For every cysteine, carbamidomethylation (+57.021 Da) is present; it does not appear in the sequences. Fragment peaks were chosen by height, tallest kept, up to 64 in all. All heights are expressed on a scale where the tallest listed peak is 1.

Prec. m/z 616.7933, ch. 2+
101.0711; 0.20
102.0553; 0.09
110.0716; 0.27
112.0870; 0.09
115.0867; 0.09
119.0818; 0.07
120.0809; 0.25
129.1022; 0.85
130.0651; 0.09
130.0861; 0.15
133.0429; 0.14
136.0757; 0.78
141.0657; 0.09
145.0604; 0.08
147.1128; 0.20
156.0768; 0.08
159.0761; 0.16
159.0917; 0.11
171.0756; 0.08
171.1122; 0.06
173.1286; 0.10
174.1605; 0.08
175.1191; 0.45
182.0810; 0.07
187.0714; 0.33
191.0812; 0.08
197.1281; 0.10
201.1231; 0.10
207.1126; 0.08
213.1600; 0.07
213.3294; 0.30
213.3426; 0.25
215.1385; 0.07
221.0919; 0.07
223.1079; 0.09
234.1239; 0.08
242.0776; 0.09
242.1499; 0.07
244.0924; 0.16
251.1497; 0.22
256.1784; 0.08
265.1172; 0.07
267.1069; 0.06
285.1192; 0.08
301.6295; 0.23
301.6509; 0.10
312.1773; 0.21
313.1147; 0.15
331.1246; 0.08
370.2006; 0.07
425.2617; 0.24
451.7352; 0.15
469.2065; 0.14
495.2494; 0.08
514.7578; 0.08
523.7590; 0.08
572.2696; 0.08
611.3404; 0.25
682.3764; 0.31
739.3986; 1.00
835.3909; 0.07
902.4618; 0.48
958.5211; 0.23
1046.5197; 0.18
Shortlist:
* ADGSYGAWLHR (confidence 99%)
Modified residues: none | Molecular formula: C55H77N17O16 | Calculated mass: 1231.5734 Da | Precursor error: -1.1 ppm | Explained intensity: 54% | Measured neutral mass: 1231.572 Da
Explained peaks: 110.0716: imm(H), 112.0870: imm(R-NH3), 136.0757: imm(Y), 145.0604: int. GS, 159.0761: a2, 159.0917: imm(W), 175.1191: y1, 187.0714: b2, 221.0919: int. YG, 244.0924: b3, 251.1497: int. LH, 312.1773: y2, 313.1147: b4-H2O, 331.1246: b4, 370.2006: y6²⁺, 425.2617: y3, 451.7352: y7²⁺, 495.2494: y8²⁺, 514.7578: y9-H2O²⁺, 523.7590: y9²⁺, 572.2696: y10-H2O²⁺, 611.3404: y4, 682.3764: y5, 739.3986: y6, 902.4618: y7, 1046.5197: y9

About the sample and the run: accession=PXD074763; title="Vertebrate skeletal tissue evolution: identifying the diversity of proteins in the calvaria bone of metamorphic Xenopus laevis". The sample was taken from Xenopus laevis. Protease for the digest: trypsin. MS/MS on Q Exactive HF-X, fragmentation by HCD.